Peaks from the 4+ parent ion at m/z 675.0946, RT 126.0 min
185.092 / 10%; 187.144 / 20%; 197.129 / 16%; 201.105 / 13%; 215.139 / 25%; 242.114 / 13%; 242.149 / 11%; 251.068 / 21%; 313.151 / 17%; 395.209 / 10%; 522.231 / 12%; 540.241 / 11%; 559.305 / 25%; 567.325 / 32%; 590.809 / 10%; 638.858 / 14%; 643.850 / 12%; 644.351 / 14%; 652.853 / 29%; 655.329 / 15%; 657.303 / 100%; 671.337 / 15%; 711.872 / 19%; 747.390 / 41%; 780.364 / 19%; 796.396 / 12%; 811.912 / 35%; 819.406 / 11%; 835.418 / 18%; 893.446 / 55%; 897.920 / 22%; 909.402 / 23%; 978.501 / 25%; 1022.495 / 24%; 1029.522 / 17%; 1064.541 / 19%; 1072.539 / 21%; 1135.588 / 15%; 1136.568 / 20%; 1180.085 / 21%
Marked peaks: y4 = 567.33, y6 = 796.40, y9^2 = 590.81, y10^2 = 655.33, y11^2 = 711.87, y12^2 = 747.39, y13^2 = 811.91, y14^2 = 893.45, y16^2 = 978.50, y18^2 = 1072.54, y20^2 = 1136.57, y21^2 = 1180.09, y22^3 = 819.41, b3 = 242.15, int. PSG = 242.11, int. PSGA = 313.15
Putative IDs: {"AAVPSGASTGIYEALELRDNDKTRY": "firm"}
Elemental formula: C116H185N33O41
Calculated monoisotopic mass: 2696.3406 Da
Precursor error: +3.2 ppm
Bonds covered: 13 of 24
Protein: Alpha-enolase (ENO1, P06733)
Position in protein: 33-57
Precursor neutral mass: 2696.349 Da

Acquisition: The specimen is from Homo sapiens. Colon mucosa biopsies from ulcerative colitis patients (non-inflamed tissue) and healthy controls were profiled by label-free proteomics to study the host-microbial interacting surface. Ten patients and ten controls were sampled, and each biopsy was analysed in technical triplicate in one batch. Experimental condition: material: colon mucosa biopsy (sigmoid); clinical group: ulcerative colitis (non-inflamed tissue); method: nanoLC C18, Q Exactive Plus, positive DDA, label-free. Which fragmentation method? HCD.